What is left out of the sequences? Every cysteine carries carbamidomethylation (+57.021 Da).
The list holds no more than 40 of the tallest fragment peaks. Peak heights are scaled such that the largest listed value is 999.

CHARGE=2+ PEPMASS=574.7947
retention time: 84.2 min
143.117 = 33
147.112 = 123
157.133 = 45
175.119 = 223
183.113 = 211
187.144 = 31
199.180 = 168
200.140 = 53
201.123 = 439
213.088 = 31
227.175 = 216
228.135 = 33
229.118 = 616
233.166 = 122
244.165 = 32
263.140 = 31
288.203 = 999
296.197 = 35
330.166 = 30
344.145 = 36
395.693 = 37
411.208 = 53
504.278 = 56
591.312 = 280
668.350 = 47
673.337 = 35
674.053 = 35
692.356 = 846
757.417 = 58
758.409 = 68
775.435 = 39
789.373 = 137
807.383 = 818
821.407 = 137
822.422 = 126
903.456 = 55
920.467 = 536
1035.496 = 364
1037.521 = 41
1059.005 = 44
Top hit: LDLDTSTDIR, 70%; else LDIDTSTDIR, 25%
Peaks accounted for (first sequence):
* 288.203 = y2
* 692.356 = y6
* 807.383 = y7
* 229.118 = b2
* 920.467 = y8
* 201.123 = a2
* 1035.496 = y9
* 591.312 = y5
* 175.119 = y1
* 789.373 = y7-H2O
* 504.278 = y4
* 344.145 = internal-DLD
* 330.166 = internal-LDT

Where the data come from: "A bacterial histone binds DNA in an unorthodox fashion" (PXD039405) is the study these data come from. The protease used was trypsin. MS/MS fragmentation: HCD.